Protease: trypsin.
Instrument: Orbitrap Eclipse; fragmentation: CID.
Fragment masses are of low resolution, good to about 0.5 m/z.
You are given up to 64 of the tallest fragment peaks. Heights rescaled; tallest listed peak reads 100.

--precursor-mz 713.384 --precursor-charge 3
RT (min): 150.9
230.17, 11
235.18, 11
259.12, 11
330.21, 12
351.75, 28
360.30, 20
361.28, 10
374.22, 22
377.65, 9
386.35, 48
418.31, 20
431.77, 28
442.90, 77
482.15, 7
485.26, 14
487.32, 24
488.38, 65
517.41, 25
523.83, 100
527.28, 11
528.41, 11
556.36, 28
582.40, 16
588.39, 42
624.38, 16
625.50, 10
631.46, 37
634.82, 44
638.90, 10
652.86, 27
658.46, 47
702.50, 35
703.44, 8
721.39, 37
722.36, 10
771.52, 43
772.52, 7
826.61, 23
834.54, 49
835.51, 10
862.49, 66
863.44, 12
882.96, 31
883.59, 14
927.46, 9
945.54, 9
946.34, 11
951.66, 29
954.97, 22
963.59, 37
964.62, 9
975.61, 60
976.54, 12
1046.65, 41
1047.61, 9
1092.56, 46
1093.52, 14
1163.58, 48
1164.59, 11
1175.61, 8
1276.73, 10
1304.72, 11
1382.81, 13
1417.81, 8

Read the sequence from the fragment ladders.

Precursor: m/z 713.384; charge: 3+; neutral mass: 2137.130 Da.

y series, read from the C-terminus, starting from water plus a proton (19.018):
y 374.22: +355.20 = a gap, left open
y 487.32: +113.10 = L/I
y 624.38: +137.06 = H
y 721.39: +97.01 = P
y 834.54: +113.15 = L/I
y 963.59: +129.05 = E
y 1092.56: +128.97 = E
y 1163.58: +71.02 = A
y 1276.73: +113.15 = L/I
From the last y ion up to MH+: 861.41 = a gap, left open

From a start of one proton (1.007), the b ions read from the N-terminal end:
b1 418.31: +417.30 = L/I with the terminal +304.21
b2 517.41: +99.10 = V
b3 631.46: +114.05 = N
b4 702.50: +71.04 = A
b5 862.49: +159.99 = C(+57.02)
b6 975.61: +113.12 = L/I
b7 1046.65: +71.04 = A
b8 1175.61: +128.96 = E
b9 1304.72: +129.11 = E
b10 1417.81: +113.09 = L/I

That gives [TMTpro]-LVNAC[Carbamidomethyl]LAEELPHL[355.20]; these steps do not settle the rest. L is written for L/I.

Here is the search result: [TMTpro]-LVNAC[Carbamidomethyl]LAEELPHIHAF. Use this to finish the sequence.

355.20: HAF, 355.164 by calculation
Its calculated mass is 2137.131 Da, and the precursor gives 2137.130.

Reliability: firm, 99%
Peak identities:
374.22 y3
487.32 y4
624.38 y5
721.39 y6
834.54 y7
963.59 y8
482.15 y8++
1092.56 y9
1163.58 y10
582.40 y10++
1276.73 y11
638.90 y11++
418.31 b1
517.41 b2
631.46 b3
702.50 b4
351.75 b4++
862.49 b5
431.77 b5++
975.61 b6
488.38 b6++
1046.65 b7
523.83 b7++
1175.61 b8
588.39 b8++
1304.72 b9
652.86 b9++
1417.81 b10
826.61 b12++
882.96 b13++
951.66 b14++
634.82 b14+++
658.46 b15+++
945.54 y8-H2O
722.36 y6 13C
835.51 y7 13C
863.44 b5 13C
964.62 y8 13C
976.54 b6 13C
1047.61 b7 13C
1093.52 y9 13C
1164.59 y10 13C